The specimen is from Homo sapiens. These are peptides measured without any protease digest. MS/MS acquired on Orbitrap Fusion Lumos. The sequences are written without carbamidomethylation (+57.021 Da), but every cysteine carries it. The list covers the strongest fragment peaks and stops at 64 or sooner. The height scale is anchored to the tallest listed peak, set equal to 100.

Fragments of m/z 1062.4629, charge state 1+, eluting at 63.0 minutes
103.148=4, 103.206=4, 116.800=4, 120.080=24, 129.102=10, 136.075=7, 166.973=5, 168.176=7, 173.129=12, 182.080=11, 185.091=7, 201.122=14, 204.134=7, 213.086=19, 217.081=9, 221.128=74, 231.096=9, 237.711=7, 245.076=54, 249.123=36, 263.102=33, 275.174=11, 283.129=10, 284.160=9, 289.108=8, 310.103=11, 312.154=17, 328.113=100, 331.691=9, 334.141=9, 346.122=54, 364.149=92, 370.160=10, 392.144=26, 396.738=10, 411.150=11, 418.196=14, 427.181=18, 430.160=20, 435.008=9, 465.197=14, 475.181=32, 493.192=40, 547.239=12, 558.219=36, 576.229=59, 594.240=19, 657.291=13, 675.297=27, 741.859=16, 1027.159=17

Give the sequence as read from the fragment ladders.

From precursor m/z 1062.4629 and charge 1+, the neutral mass comes to 1061.456 Da.

y ladder, starting at 19.018 for water plus a proton, read from the C-terminus:
y1 182.080: +163.062 = Y
y2 283.129: +101.049 = T
y3 370.160: +87.031 = S
MH+ minus the last y ion: 692.30 = a stretch of undetermined residues

Start at 1.007 (a proton) and follow the b series from the N-terminus:
b2 249.123: +248.116 = tentatively F + T, order unknown
b3 364.149: +115.026 = D
b4 493.192: +129.043 = E
b5 594.240: +101.048 = T

Given the precursor mass, the b ion at 594.240 and the y ion at 370.160 break bonds that are 99.07 apart: V

Combined: [gap 248.116]DETVSTY. These steps give only the mass of each gap.

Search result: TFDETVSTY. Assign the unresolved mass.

TF accounts for the 248.116 gap (calc. 248.116).
Its calculated mass is 1061.455 Da, and the precursor gives 1061.456.

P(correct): 99%
Peaks accounted for: 182.080 = y1, 283.129 = y2, 370.160 = y3, 249.123 = b2, 364.149 = b3, 493.192 = b4, 594.240 = b5, 475.181 = b4-H2O, 576.229 = b5-H2O, 675.297 = b6-H2O, 221.128 = a2, 465.197 = a4, 173.129 = int(TV-CO), 201.122 = int(TV), 213.086 = int(ET-H2O), 217.081 = int(DE-CO), 231.096 = int(ET), 245.076 = int(DE), 263.102 = int(FD), 328.113 = int(DET-H2O), 346.122 = int(DET), 392.144 = int(FDE), 120.080 = immonium F, 136.075 = immonium Y